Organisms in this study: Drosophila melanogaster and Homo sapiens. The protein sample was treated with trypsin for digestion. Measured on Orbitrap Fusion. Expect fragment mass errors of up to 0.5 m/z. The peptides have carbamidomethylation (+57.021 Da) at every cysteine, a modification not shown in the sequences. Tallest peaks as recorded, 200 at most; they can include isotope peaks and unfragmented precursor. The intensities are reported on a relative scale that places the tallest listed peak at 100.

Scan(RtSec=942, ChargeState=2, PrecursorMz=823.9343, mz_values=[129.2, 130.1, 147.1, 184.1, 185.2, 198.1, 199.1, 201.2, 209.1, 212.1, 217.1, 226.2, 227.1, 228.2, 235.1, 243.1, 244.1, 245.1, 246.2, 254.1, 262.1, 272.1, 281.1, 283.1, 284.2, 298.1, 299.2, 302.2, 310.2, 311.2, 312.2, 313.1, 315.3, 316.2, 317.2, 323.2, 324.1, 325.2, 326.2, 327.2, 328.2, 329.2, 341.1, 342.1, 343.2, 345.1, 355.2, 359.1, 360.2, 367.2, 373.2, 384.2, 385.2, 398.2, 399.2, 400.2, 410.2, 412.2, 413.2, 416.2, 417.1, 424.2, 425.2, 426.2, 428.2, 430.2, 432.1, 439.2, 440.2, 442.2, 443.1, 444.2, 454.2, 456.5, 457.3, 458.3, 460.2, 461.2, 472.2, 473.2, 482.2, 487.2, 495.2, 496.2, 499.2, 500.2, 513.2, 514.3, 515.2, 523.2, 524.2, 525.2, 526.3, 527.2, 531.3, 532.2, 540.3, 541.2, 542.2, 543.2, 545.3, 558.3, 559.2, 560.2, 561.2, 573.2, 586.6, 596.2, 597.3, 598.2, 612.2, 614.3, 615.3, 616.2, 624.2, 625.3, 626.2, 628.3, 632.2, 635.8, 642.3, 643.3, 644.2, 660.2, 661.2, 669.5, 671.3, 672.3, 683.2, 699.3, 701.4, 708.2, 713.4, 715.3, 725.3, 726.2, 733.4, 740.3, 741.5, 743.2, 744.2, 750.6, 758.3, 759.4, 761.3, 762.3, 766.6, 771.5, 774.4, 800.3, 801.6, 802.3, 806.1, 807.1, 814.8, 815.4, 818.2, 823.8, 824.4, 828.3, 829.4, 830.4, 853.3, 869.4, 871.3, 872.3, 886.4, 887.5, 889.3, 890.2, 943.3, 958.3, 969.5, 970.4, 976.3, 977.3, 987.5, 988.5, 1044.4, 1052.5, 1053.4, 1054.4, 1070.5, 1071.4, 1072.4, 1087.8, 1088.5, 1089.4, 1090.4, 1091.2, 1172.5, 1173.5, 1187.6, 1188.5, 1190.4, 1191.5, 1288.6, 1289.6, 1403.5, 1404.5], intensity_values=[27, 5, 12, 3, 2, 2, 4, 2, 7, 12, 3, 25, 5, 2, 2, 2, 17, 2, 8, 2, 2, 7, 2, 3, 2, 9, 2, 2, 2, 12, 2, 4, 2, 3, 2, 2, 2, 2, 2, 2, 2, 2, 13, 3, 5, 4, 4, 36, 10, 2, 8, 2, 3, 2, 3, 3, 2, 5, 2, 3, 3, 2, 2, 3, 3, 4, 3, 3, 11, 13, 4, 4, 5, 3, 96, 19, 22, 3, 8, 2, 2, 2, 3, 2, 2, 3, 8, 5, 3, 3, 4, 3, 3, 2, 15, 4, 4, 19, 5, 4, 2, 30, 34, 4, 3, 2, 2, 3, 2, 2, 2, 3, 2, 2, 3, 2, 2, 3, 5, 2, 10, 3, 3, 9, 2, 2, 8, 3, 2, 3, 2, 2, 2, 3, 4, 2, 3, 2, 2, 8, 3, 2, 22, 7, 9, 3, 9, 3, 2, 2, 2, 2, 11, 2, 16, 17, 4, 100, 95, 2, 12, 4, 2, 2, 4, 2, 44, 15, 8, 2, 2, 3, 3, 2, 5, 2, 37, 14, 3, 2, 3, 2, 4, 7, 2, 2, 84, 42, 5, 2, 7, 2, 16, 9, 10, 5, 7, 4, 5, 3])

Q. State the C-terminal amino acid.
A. K, lysine.

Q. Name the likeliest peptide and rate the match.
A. DKDTVTTGASITPNVK
Match confidence: firm
Close rivals: none found

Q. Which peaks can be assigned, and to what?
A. 147.1 is y1, 246.2 is y2, 360.2 is y3, 457.3 is y4, 558.3 is y5, 671.3 is y6, 758.3 is y7, 829.4 is y8, 886.4 is y9, 987.5 is y10, 1088.5 is y11, 1187.6 is y12, 1288.6 is y13, 766.6 is y15^2, 244.1 is b2, 359.1 is b3, 460.2 is b4, 559.2 is b5, 660.2 is b6, 761.3 is b7, 818.2 is b8, 889.3 is b9, 976.3 is b10, 1190.4 is b12, 343.2 is y3-NH3, 439.2 is y4-H2O, 440.2 is y4-NH3, 540.3 is y5-H2O, 740.3 is y7-H2O, 969.5 is y10-H2O, 226.2 is b2-H2O, 341.1 is b3-H2O, 442.2 is b4-H2O, 642.3 is b6-H2O, 743.2 is b7-H2O, 871.3 is b9-H2O, 958.3 is b10-H2O, 1172.5 is b12-H2O, 432.1 is a4, 531.3 is a5, 632.2 is a6, 541.2 is b5-H2O or y5-NH3, 814.8 is precursor-H2O^2, 458.3 is y4 isotope, 461.2 is b4 isotope, 560.2 is b5 isotope, 661.2 is b6 isotope, 672.3 is y6 isotope, 759.4 is y7 isotope, 762.3 is b7 isotope, 830.4 is y8 isotope, 887.5 is y9 isotope, 890.2 is b9 isotope, 977.3 is b10 isotope, 988.5 is y10 isotope, 1188.5 is y12 isotope, 1191.5 is b12 isotope, 1289.6 is y13 isotope